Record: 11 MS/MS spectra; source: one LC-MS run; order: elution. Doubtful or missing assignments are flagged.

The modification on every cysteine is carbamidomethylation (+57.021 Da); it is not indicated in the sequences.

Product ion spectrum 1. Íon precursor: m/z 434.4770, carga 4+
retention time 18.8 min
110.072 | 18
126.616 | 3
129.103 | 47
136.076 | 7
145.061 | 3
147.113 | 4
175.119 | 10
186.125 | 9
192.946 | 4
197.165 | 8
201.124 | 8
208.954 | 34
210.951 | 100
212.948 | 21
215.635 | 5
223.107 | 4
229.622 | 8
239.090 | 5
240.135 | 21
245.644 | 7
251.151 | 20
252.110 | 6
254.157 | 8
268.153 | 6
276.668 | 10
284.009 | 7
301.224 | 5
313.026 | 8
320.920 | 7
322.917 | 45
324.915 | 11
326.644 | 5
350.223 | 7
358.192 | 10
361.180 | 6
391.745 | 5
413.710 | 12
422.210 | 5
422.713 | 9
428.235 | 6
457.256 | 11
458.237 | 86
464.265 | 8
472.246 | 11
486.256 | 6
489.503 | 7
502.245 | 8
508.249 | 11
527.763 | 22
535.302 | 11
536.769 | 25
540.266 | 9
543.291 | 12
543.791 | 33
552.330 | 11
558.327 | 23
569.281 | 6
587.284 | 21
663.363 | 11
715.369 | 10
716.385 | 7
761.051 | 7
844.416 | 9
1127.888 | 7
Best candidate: VLHNAQEVEKEPGQ(+0.98)R (99%)
Calculated monoisotopic mass: 1733.8697 Da
Measured neutral mass: 1733.879 Da
What each peak is:
458.237 → y4
536.769 → y9^2+
527.763 → y9-H2O^2+
587.284 → y5
110.072 → immonium H
413.710 → y7-H2O^2+
535.302 → b5
472.246 → y8^2+
663.363 → b6
508.249 → y13^3+
715.369 → y6
175.119 → y1
358.192 → y6^2+
422.713 → y7^2+
844.416 → y7
464.265 → b4
502.245 → b9-NH3^2+
229.622 → y4^2+
350.223 → b3
361.180 → y3
486.256 → internal EVEK
268.153 → b5^2+

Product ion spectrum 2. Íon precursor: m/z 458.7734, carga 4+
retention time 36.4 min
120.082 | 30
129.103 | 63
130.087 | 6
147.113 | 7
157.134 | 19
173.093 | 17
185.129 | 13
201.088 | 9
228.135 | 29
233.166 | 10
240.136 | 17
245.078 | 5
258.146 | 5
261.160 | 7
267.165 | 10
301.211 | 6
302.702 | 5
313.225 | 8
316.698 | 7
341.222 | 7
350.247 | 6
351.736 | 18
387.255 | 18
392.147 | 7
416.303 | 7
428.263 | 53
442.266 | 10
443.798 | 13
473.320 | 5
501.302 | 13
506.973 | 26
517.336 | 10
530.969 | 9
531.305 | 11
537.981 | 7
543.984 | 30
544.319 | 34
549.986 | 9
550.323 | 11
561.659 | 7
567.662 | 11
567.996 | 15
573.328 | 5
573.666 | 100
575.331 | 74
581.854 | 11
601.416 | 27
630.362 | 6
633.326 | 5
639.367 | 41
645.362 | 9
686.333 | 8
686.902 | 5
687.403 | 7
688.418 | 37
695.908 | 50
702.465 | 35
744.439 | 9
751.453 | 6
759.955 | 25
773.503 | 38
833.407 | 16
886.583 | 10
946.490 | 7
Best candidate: IAEKIDEFLATGKLRK (99%)
Calculated monoisotopic mass: 1831.0567 Da
Measured neutral mass: 1831.064 Da
What each peak is:
573.666 → y15^3+
129.103 → y1-H2O
695.908 → y12^2+
639.367 → y11^2+
773.503 → y7
702.465 → y6
120.082 → immonium F
601.416 → y5
506.973 → y13^3+
759.955 → y13^2+
157.134 → a2
351.736 → y6^2+
387.255 → y7^2+
240.136 → internal EK-H2O
173.093 → internal AT
443.798 → y8^2+
185.129 → b2
550.323 → y14^3+ isotope
581.854 → y10^2+
442.266 → b4
886.583 → y8
517.336 → y9^2+
233.166 → internal FL-CO
549.986 → y14^3+
201.088 → internal AE
416.303 → y3
946.490 → b8
147.113 → y1
392.147 → internal DEF
261.160 → internal FL
687.403 → y12-H2O^2+ isotope
630.362 → y11-H2O^2+
301.211 → y5^2+
130.087 → y1-NH3
245.078 → internal DE
686.902 → y12-H2O^2+
258.146 → internal EK

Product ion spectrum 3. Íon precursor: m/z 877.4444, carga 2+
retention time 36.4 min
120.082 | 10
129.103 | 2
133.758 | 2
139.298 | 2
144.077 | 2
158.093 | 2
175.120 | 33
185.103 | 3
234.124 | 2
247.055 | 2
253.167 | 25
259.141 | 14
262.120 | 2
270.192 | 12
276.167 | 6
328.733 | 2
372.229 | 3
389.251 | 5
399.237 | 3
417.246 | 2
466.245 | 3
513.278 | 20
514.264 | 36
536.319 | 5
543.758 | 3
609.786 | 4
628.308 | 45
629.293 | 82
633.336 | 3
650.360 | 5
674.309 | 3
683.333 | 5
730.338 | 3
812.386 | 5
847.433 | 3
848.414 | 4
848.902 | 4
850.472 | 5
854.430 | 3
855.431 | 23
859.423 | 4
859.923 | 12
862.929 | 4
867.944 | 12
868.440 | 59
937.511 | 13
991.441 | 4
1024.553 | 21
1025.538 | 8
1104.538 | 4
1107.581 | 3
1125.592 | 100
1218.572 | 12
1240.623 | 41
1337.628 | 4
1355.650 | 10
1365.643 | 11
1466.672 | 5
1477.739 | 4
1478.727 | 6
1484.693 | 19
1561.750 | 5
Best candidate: IRQ(+0.98)DDTSSSINFLTR (99%)
Calculated monoisotopic mass: 1752.8642 Da
Measured neutral mass: 1752.874 Da
What each peak is:
1125.592 → y10
629.293 → b5
868.440 → p-H2O^2+
1240.623 → y11
514.264 → b4
175.120 → y1
253.167 → b2-NH3
1024.553 → y9
1484.693 → y13
259.141 → y2-NH3
937.511 → y8
270.192 → b2
1218.572 → b11
1365.643 → b12
120.082 → immonium F
1355.650 → y12
276.167 → y2
1478.727 → b13
812.386 → y14-NH3^2+
536.319 → y4
1466.672 → y13-H2O
850.472 → y7
1561.750 → b14-H2O
650.360 → y5
389.251 → y3
1104.538 → b10
991.441 → b9
1337.628 → y12-H2O
609.786 → b11^2+
633.336 → y5-NH3
1107.581 → y10-H2O
730.338 → b6
543.758 → b10-H2O^2+
372.229 → y3-NH3
674.309 → b12-H2O^2+
399.237 → b3
158.093 → y1-NH3
262.120 → internal NF
234.124 → internal NF-CO

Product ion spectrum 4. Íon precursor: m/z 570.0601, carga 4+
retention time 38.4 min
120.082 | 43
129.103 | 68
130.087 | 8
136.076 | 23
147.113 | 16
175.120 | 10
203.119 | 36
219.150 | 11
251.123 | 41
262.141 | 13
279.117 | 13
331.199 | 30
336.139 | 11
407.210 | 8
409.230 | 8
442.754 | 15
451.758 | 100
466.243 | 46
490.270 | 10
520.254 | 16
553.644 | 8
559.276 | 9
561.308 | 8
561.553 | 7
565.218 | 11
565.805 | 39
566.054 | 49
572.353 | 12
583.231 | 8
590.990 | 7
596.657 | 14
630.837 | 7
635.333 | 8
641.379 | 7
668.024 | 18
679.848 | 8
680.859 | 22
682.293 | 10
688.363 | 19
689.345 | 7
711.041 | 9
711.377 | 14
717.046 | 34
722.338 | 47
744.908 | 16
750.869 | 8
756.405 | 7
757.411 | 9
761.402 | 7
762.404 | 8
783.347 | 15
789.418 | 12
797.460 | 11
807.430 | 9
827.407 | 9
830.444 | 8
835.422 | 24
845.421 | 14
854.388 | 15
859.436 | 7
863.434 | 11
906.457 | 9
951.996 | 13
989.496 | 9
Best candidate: KFVDEGIKTLEDLRKNEDK (99%)
Calculated monoisotopic mass: 2276.2012 Da
Measured neutral mass: 2276.211 Da
What each peak is:
451.758 → y7^2+
129.103 → y1-H2O
566.054 → p-NH3^4+ isotope
120.082 → immonium F
565.805 → p-NH3^4+
717.046 → y18^3+
680.859 → y11^2+
688.363 → b12^2+
668.024 → y17^3+
147.113 → y1
744.908 → b13^2+
442.754 → y7-H2O^2+
711.377 → b18^3+ isotope
596.657 → y15^3+
951.996 → y16^2+
262.141 → y2
789.418 → b7
490.270 → b4
711.041 → b18^3+
130.087 → y1-NH3
553.644 → y14^3+
679.848 → b12-NH3^2+

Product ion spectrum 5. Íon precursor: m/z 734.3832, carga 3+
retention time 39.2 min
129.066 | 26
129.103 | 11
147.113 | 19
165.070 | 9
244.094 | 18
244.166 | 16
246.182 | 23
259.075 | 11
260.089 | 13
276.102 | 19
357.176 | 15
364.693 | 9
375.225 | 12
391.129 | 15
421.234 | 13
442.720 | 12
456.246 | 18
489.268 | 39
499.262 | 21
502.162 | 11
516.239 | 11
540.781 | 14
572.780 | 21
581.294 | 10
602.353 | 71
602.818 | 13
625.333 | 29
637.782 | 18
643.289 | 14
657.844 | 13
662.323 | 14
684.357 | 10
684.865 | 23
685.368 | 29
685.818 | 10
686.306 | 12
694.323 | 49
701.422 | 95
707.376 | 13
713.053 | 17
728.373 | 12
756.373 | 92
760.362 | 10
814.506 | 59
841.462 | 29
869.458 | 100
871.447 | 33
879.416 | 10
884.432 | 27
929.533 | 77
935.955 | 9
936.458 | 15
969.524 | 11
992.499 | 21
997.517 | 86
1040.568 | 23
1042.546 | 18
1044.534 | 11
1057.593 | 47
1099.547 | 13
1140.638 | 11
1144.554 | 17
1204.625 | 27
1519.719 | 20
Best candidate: IPREEMLQM(+15.99)QDIVLNEVK (99%)
Calculated monoisotopic mass: 2200.1232 Da
Measured neutral mass: 2200.128 Da
What each peak is:
869.458 → b7
701.422 → y6
756.373 → b6
997.517 → b8
929.533 → y8
602.353 → y5
814.506 → y7
694.323 → b11^2+
1057.593 → y9
489.268 → y4
841.462 → a7
625.333 → b5
1204.625 → y10
246.182 → y2
1040.568 → y9-NH3
572.780 → b9^2+
499.262 → b8^2+
147.113 → y1
276.102 → internal QM(+15.99)
244.094 → internal QD
456.246 → internal QDIV
713.053 → p-CH4SO^3+
1144.554 → b9
391.129 → internal M(+15.99)QD
357.176 → internal QDI
643.289 → internal PREEM
602.818 → y10^2+
657.844 → y11-H2O^2+
375.225 → y3
129.103 → y1-H2O
1044.534 → y17^2+
969.524 → a8

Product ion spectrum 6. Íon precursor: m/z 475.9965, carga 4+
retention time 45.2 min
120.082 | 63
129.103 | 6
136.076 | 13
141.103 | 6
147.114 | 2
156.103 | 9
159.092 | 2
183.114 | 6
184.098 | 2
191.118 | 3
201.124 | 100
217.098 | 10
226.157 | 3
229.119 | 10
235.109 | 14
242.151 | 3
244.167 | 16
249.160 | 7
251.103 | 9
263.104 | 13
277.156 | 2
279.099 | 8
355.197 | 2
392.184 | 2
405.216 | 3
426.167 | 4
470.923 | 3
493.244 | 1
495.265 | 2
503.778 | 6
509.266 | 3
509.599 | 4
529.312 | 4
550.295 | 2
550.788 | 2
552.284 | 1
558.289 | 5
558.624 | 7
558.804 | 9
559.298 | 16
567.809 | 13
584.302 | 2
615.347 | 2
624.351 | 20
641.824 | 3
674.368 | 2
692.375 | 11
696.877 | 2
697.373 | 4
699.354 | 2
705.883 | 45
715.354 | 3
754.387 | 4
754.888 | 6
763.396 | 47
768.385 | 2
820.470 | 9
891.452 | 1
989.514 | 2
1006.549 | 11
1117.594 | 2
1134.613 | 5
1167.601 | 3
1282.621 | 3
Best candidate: DIFDYIQWKYREPK (99%)
Calculated monoisotopic mass: 1899.9519 Da
Measured neutral mass: 1899.957 Da
What each peak is:
201.124 → a2
120.082 → immonium F
763.396 → y11^2+
705.883 → y10^2+
624.351 → y9^2+
559.298 → y8-NH3^2+
244.167 → y2
235.109 → internal FD-CO
263.104 → internal FD
136.076 → immonium Y
567.809 → y8^2+
1006.549 → y7
692.375 → y5
229.119 → b2
251.103 → internal DY-CO
558.804 → y8-H2O^2+
820.470 → y6
279.099 → internal DY
558.624 → y12^3+ isotope
249.160 → internal YI-CO
503.778 → y7^2+
129.103 → y1-H2O
754.888 → y11-NH3^2+
1134.613 → y8
558.289 → y12^3+
697.373 → y10-NH3^2+
509.599 → y11^3+ isotope
426.167 → internal FDY
529.312 → y4
754.387 → y11-H2O^2+
509.266 → y11^3+
470.923 → y10^3+
242.151 → internal IQ
405.216 → internal YIQ
226.157 → y2-H2O
696.877 → y10-H2O^2+
147.114 → y1
277.156 → internal YI
392.184 → internal DYI
159.092 → immonium W
355.197 → y3-H2O
495.265 → y7-NH3^2+
615.347 → y9-H2O^2+
674.368 → y5-H2O

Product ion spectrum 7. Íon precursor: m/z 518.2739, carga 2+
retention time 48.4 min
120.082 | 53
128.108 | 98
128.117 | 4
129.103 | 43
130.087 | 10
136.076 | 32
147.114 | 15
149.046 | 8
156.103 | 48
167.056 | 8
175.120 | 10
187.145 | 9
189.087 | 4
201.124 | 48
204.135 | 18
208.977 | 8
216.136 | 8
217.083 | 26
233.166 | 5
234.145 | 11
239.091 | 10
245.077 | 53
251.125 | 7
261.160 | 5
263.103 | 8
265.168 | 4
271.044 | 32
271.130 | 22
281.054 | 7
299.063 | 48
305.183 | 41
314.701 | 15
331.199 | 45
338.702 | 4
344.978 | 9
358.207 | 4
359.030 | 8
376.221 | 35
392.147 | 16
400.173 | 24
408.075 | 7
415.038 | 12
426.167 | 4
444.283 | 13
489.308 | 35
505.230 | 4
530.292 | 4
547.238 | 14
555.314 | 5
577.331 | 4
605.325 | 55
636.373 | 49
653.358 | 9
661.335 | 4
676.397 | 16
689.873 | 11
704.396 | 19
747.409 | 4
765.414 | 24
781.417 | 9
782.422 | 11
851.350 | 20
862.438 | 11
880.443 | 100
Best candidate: (+42.01)-IDEFLATGK (99%)
Calculated monoisotopic mass: 1034.5284 Da
Measured neutral mass: 1034.533 Da
What each peak is:
880.443 → y8
128.108 → a1
120.082 → immonium F
245.077 → internal DE
636.373 → y6
156.103 → b1
129.103 → y1-H2O
305.183 → y3
489.308 → y5
376.221 → y4
217.083 → internal DE-CO
765.414 → y7
400.173 → b3
271.130 → b2
204.135 → y2
392.147 → internal DEF
147.114 → y1
547.238 → b4
862.438 → y8-H2O
130.087 → y1-NH3
261.160 → internal FL
233.166 → internal FL-CO
505.230 → internal DEFL
358.207 → y4-H2O
747.409 → y7-H2O

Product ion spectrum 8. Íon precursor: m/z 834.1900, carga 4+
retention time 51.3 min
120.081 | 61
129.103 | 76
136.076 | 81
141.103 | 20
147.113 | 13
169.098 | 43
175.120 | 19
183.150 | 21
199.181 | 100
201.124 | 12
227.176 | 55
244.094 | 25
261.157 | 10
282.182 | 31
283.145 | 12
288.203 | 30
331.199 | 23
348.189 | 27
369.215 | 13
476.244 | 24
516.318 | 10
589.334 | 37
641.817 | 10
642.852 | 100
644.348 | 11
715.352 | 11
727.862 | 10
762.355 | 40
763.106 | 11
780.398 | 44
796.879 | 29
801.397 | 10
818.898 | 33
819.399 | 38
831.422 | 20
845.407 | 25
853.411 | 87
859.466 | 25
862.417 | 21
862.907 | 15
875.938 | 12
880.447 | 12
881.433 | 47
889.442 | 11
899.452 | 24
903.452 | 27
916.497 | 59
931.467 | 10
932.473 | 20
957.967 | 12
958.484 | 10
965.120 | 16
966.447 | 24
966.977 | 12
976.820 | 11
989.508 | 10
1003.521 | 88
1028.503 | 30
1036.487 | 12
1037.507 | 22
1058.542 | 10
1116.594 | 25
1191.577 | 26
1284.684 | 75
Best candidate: ILPTWMLAEHLSDQNLSVPAISGGNVIQGSGK as its M+1 isotope (60%); or ILPTWMLAEHLSDQ(+0.98)NLSVPAISGGNVIQGSGK (15%); or ILPTWMLAEHLSDQN(+0.98)LSVPAISGGNVIQGSGK (15%)
Measured neutral mass: 3332.731 Da (M+1 peak)
What each peak is (best match):
642.852 → y14^2+
199.181 → a2
1003.521 → y11
129.103 → y1-H2O
1284.684 → y14
227.176 → b2
589.334 → y6
282.182 → internal PAI
348.189 → y4
1116.594 → y12
859.466 → y9
476.244 → y5
147.113 → y1
369.215 → internal PAIS
966.977 → b17-NH3^2+
644.348 → b11-H2O^2+

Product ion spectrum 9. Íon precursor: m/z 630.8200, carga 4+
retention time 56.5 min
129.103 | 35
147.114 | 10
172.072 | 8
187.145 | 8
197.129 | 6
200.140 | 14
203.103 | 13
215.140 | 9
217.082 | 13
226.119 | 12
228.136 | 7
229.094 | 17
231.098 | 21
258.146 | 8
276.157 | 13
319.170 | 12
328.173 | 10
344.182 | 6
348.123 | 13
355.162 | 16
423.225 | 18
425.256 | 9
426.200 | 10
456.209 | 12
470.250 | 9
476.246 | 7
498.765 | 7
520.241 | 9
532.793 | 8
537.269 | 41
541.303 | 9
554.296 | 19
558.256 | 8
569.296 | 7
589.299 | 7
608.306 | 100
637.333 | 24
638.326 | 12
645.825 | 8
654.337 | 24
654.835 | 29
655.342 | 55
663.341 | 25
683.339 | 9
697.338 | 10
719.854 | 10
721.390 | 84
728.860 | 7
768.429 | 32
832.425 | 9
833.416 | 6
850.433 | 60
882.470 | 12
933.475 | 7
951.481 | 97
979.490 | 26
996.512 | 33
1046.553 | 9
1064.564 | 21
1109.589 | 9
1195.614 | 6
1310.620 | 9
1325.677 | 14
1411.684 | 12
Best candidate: KAPQETLNGGITDMLTELANFEK (90%)
Calculated monoisotopic mass: 2519.2578 Da
Measured neutral mass: 2519.251 Da
What each peak is:
608.306 → y5
951.481 → y8
721.390 → y6
850.433 → y7
655.342 → b6
537.269 → y4
129.103 → y1-H2O
996.512 → b10
768.429 → b7
654.835 → b13-NH3^2+
979.490 → b10-NH3
663.341 → b13^2+
637.333 → b6-H2O
654.337 → b13-H2O^2+
231.098 → internal ET
1064.564 → y9
554.296 → b5
423.225 → y3
229.094 → internal NGG
355.162 → internal PQE
1325.677 → b13
200.140 → b2
348.123 → internal TDM
203.103 → internal ET-CO
276.157 → y2
217.082 → internal TD
882.470 → b8
319.170 → b6-H2O^2+
456.209 → internal PQET
1411.684 → y12
226.119 → internal PQ
719.854 → b14-H2O^2+
426.200 → internal APQE
328.173 → b6^2+
147.114 → y1
697.338 → y12-H2O^2+
215.140 → internal TL
1109.589 → b11
425.256 → b4
520.241 → y4-NH3
1046.553 → y9-H2O
832.425 → y7-H2O
470.250 → b9^2+
683.339 → internal PQETLN
532.793 → y9^2+
187.145 → internal TL-CO
258.146 → y2-H2O
172.072 → internal NG
569.296 → internal PQETL
476.246 → y8^2+
228.136 → internal LN
728.860 → b14^2+
589.299 → y10-H2O^2+
933.475 → y17^2+
498.765 → b10^2+
1195.614 → y10
197.129 → internal TL-H2O
833.416 → y7-NH3
344.182 → internal ETL

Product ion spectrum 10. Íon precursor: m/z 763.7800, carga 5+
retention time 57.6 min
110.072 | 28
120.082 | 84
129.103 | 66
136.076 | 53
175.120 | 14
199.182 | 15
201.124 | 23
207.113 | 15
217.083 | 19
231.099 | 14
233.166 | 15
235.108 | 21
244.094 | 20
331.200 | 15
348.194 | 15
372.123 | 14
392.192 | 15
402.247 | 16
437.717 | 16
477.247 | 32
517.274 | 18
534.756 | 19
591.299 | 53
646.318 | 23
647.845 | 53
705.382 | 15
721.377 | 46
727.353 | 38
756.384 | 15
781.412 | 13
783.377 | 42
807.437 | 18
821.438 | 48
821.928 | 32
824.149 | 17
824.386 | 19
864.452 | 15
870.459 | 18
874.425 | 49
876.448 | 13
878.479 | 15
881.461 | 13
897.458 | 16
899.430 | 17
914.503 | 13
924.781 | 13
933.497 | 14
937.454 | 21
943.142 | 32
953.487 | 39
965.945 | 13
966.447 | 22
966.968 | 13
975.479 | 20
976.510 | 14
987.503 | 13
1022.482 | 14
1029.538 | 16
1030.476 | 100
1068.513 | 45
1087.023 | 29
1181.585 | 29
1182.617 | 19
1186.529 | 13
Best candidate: VGHFASQFLGYQQHDSQELLSFLLDGLHEDLNR as its M+1 isotope (90%)
Calculated monoisotopic mass: 3812.8547 Da
Measured neutral mass: 3813.864 Da (M+1 peak)
What each peak is:
1030.476 → b18^2+
120.082 → immonium F
129.103 → a2
591.299 → y10^2+
647.845 → y11^2+
136.076 → immonium Y
874.425 → b8
821.438 → y14^2+
721.377 → y12^2+
1068.513 → y9
783.377 → y6
953.487 → y8
727.353 → b7
943.142 → y24^3+
477.247 → y8^2+
1087.023 → b19^2+
1181.585 → y10
110.072 → immonium H
646.318 → y5
201.124 → internal LS
966.447 → b17^2+ isotope
235.108 → internal SF
534.756 → y9^2+
517.274 → y4
437.717 → b8^2+
402.247 → y3
348.194 → internal LSF
756.384 → y13-NH3^2+
392.192 → y6^2+
207.113 → internal SF-CO
933.497 → y16-H2O^2+
175.120 → y1
987.503 → b9
965.945 → b17^2+

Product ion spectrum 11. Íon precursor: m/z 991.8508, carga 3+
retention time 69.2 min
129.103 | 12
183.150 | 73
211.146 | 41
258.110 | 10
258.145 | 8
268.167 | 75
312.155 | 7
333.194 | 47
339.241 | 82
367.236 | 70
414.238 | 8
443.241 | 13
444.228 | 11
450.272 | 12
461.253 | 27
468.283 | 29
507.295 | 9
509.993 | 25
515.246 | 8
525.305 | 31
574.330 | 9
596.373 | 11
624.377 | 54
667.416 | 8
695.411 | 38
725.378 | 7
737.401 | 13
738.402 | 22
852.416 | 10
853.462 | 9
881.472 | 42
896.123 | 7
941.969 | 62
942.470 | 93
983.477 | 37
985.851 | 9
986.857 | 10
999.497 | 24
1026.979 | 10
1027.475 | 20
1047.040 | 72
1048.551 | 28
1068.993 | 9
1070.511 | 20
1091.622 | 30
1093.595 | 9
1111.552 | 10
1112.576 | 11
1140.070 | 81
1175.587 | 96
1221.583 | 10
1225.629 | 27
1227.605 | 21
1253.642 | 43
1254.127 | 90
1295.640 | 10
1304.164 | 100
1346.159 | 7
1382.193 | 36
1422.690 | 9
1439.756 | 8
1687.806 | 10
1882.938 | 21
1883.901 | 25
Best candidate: PLGVTGVAGEPLPVDSEKDIFDYIQWK (99%)
Calculated monoisotopic mass: 2972.5171 Da
Measured neutral mass: 2972.531 Da
What each peak is:
1304.164 → y23^2+
1175.587 → y20^2+
942.470 → y15^2+ isotope
339.241 → a4
1140.070 → y19^2+
268.167 → b3
183.150 → a2
1047.040 → y17^2+
367.236 → b4
941.969 → y15^2+
624.377 → b7
333.194 → y2
1253.642 → y22^2+
881.472 → b10
211.146 → b2
695.411 → b8
1382.193 → y25^2+
525.305 → b6
1091.622 → b12
468.283 → b5
461.253 → y3
999.497 → y7
1882.938 → y15
1227.605 → y9
737.401 → y5
443.241 → y3-H2O
129.103 → y1-H2O
450.272 → b5-H2O
1112.576 → y8
444.228 → y3-NH3
258.110 → internal AGE
1111.552 → y18^2+
1295.640 → y23-NH3^2+
852.416 → y6
507.295 → b6-H2O
985.851 → p-H2O^3+
574.330 → y4
667.416 → a8
258.145 → internal EK
312.155 → internal PVD

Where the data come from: Derived from Homo sapiens. Cleaved with trypsin. The fragmentation method was HCD.